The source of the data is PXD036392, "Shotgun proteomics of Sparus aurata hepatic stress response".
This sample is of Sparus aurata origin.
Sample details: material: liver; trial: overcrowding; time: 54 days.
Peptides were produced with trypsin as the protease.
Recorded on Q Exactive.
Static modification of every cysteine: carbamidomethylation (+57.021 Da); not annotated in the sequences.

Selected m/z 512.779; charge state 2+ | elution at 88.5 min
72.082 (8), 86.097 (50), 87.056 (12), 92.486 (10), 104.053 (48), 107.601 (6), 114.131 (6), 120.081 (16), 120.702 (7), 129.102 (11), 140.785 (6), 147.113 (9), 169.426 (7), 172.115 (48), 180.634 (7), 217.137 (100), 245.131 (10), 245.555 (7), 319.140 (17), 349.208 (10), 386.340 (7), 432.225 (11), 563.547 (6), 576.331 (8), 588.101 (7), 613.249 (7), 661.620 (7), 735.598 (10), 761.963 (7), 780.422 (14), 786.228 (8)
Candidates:
  MLGFNLTTK - 95%
Modifications: none | Chemical formula: C46H77N11O13S | Calculated monoisotopic mass: 1023.5423 Da | Matched intensity: 65% | Protein: Succinate--CoA ligase [GDP-forming] subunit beta, mitochondrial (SUCLG2, A0A671V0Y0) | Position in protein: 142-150 | Species: Sparus aurata | Stretches of unproven order: M1-L2, G3-F4, N5-L6
Identified fragments: 86.097 -> imm(L/I), 87.056 -> imm(N), 104.053 -> imm(M), 120.081 -> imm(F), 129.102 -> y1-H2O+, 147.113 -> y1+, 217.137 -> a2+, 245.131 -> b2+, 319.140 -> internal-GFN, 349.208 -> y3+, 432.225 -> internal-LGFN, 576.331 -> y5+, 780.422 -> y7+